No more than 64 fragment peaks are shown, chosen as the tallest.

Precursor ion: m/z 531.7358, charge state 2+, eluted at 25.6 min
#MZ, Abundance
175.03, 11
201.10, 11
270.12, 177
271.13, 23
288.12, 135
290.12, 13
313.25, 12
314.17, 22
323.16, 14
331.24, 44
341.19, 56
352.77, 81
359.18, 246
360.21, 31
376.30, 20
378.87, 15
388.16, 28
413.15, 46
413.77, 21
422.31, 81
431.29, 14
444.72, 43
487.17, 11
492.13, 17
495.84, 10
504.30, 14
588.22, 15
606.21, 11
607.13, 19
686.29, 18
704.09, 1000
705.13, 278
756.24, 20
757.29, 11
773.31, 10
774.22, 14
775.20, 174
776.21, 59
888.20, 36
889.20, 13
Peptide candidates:
1. SSLAPDSDDR (high)
PTMs: none
Mass error: -5.2 ppm
Cleavages seen: 3 of 9
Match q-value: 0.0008
Source protein: Poly(3-hydroxyalkanoate) polymerase 1 (phaA, Q88D25)
Organism: Pseudomonas putida
Measured neutral mass: 1061.457 Da
Residues whose order the peaks leave open: P5-R10
Peaks accounted for:
270.12  b3-H2O
288.12  b3
331.24  a4
341.19  b4-H2O
352.77  y6^2+
359.18  b4
360.21  b4 13C
444.72  y8^2+
704.09  y6
705.13  y6 13C
775.20  y7
776.21  y7 13C

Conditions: Sample origin: Pseudomonas putida KT2440. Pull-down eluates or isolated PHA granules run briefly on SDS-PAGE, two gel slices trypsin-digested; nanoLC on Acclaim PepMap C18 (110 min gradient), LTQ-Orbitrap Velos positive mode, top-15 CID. Recorded for this sample: strain: KT2440; material: PHA granules; medium: M63 nitrogen-limited minimal medium with 15 mM sodium octanoate; time: 24 hours; extract: glycerol gradient granule isolation. The digesting enzyme was trypsin. MS2 spectra: CID, acquired on LTQ Orbitrap Velos. Fragment masses are of low resolution, good to about 0.5 m/z.